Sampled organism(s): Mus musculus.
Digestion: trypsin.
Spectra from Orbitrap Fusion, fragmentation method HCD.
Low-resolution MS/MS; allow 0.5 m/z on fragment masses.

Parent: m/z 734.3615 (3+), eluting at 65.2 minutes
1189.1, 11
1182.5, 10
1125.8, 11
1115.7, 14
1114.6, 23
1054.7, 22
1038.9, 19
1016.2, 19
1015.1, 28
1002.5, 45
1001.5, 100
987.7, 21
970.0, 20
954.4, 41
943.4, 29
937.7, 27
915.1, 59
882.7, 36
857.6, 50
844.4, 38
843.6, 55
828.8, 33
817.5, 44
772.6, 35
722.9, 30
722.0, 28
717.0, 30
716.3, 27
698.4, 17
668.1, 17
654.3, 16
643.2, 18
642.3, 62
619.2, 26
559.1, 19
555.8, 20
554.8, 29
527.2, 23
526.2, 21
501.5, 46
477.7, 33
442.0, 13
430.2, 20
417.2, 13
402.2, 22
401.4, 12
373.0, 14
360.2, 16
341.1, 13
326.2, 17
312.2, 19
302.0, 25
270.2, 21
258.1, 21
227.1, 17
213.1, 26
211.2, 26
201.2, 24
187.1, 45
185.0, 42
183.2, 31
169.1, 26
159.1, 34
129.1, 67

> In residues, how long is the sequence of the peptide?
21 residues in total.

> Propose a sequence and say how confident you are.
1. AGEDGEVSGEGVLPFDPKELR, firm

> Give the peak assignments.
129.1 [b(2)+], 258.1 [b(3)+], 270.2 [y(2)-H2O+], 373.0 [b(4)+], 417.2 [y(3)+], 430.2 [b(5)+], 501.5 [y(8)++], 559.1 [b(6)+], 642.3 [y(5)+], 643.2 [y(5)+ isotope], 722.9 [b(15)++], 772.6 [y(14)++], 828.8 [b(17)++], 915.1 [y(17)++], 1001.5 [y(8)+], 1002.5 [y(8)+ isotope], 1114.6 [y(9)+], 1115.7 [y(9)+ isotope], 1182.5 [b(13)-H2O+]

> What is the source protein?
Activating signal cointegrator 1 complex subunit 3 (Ascc3, E9PZJ8), residues 354 to 374.